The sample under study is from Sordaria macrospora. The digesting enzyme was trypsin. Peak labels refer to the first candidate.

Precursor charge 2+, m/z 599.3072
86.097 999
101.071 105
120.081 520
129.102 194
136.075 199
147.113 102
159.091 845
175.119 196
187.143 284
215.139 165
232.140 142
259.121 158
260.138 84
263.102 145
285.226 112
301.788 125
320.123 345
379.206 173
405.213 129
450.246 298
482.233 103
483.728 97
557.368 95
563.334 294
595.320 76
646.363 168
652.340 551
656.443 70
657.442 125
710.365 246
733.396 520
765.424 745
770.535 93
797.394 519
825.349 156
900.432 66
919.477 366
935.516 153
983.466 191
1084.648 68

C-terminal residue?
Arginine (R).

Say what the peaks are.
y1 175.119, y2 232.140, y3 379.206, y4 450.246, y5 563.334, y6 710.365, y7 797.394, y8 983.466, b2 215.139, y6-CH4SO 646.363, y7-CH4SO 733.396, y8-CH4SO 919.477, y8-NH3++ 483.728, a2 187.143, Imm-L/I 86.097, Imm-F 120.081, Imm-W 159.091

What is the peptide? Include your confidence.
  LTWSM(+15.99)LAFGR, secure

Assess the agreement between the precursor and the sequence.
Against the calculated m/z of 599.3079, the error is -1.1 ppm.